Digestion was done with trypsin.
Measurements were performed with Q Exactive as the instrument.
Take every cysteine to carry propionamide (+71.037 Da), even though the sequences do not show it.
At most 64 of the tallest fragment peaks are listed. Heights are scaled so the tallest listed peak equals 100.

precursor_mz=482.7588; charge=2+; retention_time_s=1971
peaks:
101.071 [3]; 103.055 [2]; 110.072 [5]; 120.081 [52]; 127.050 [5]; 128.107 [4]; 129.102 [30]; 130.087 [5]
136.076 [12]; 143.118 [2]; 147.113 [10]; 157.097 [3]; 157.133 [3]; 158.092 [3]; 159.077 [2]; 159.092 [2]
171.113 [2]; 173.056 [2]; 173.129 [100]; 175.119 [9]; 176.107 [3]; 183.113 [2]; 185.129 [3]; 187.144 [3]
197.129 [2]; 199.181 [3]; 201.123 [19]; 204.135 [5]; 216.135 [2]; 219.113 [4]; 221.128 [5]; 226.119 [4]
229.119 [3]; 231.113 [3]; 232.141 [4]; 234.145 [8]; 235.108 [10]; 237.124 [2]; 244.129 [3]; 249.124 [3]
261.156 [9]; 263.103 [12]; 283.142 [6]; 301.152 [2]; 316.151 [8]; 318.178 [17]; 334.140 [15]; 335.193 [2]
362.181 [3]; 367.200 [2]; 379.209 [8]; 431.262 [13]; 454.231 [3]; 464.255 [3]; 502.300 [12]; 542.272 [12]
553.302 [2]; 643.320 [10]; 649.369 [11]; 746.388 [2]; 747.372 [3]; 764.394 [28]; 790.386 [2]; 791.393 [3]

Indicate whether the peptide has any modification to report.
No.

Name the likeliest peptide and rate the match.
SLDFALGNK
Estimated probability: 99%

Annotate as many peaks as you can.
173.129 is a2, 120.081 is imm F, 129.102 is y1-H2O, 764.394 is y7, 201.123 is b2, 318.178 is y3, 334.140 is internal DFA, 431.262 is y4, 263.103 is internal DF, 502.300 is y5, 649.369 is y6, 235.108 is internal DF-CO, 147.113 is y1, 261.156 is y2, 316.151 is b3, 130.087 is y1-NH3, 219.113 is internal FA, 185.129 is internal AL, 229.119 is internal LD, 244.129 is y2-NH3, 157.133 is internal AL-CO, 747.372 is y7-NH3, 216.135 is y4^2, 301.152 is y3-NH3, 143.118 is internal LG-CO, 183.113 is b2-H2O, 171.113 is internal LG, 746.388 is y7-H2O
Looks chimeric with: GDFTYFGR/2 at m/z 481.72, with 173.056 is b2, 175.119 is y1, 232.141 is y2, 379.209 is y3, 542.272 is y4, 643.320 is y5, 790.386 is y6